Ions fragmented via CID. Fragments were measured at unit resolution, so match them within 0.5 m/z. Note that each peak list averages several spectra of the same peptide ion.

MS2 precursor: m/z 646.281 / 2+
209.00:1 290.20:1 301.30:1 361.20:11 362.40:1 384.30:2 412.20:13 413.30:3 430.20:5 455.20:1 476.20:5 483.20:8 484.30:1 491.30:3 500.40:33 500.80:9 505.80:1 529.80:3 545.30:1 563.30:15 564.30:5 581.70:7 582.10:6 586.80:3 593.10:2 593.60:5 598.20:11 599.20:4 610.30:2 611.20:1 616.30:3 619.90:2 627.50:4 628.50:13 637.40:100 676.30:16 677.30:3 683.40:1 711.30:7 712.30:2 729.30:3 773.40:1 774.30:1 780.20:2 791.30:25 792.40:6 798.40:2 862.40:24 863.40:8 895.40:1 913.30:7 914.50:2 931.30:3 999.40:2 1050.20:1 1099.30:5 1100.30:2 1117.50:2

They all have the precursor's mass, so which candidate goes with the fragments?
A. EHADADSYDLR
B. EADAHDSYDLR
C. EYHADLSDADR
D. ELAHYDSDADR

C. Ion matches (b and y): 3 for A, 3 for B, 16 for C and 8 for D.

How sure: near certain
Assigned peaks: y3 361.20; y3 M+1 362.40; b3-H2O 412.20; b3-H2O M+1 413.30; b3 430.20; y4 476.20; b4-H2O 483.20; b4-H2O M+1 484.30; y9-H2O++ 491.30; y9++ 500.40; y5 563.30; y5 M+1 564.30; y10++ 581.70; b5-H2O 598.20; b5-H2O M+1 599.20; b5 616.30; p-H2O++ 637.40; y6 676.30; y6 M+1 677.30; b6-H2O 711.30; b6-H2O M+1 712.30; b6 729.30; y7 791.30; y7 M+1 792.40; y8 862.40; y8 M+1 863.40; b8-H2O 913.30; b8 931.30; y9 999.40; b10 1117.50